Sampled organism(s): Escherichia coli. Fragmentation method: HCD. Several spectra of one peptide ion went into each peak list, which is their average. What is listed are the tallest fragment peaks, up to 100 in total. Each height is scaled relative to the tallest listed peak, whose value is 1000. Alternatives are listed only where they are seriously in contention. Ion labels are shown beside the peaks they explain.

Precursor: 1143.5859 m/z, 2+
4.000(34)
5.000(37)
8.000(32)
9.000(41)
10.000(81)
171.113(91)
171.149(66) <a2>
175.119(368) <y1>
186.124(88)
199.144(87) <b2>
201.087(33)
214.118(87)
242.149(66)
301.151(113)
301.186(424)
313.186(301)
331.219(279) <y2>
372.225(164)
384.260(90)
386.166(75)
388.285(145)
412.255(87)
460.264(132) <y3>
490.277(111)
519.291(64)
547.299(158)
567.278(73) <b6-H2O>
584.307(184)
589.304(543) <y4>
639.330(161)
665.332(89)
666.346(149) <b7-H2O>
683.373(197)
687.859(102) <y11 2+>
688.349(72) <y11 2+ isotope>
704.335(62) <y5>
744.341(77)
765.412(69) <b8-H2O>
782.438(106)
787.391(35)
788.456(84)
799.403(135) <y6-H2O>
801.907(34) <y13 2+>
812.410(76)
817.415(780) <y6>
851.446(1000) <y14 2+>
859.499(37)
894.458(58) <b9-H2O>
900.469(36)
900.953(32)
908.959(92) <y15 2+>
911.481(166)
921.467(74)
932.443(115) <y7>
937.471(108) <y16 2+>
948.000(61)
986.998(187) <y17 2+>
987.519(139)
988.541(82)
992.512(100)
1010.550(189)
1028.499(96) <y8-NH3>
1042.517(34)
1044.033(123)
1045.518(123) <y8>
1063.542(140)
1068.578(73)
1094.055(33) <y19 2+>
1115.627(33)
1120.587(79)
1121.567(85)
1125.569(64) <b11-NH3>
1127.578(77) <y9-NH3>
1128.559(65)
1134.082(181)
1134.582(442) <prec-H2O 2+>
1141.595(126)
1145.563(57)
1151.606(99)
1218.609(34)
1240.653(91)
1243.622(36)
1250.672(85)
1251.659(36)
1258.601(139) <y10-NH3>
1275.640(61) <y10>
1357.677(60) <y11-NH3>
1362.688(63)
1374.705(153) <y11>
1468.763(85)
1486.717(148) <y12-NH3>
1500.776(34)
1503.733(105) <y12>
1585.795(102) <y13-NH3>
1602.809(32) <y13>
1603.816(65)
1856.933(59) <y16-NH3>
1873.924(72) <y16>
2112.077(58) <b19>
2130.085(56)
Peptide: VVN(deam)VGDVVEVMVLDIDEERR (high)
Molecular formula: C97H164N26O35S | Explained intensity: 52% | Bond coverage: 18 of 19 | Taxon: Escherichia coli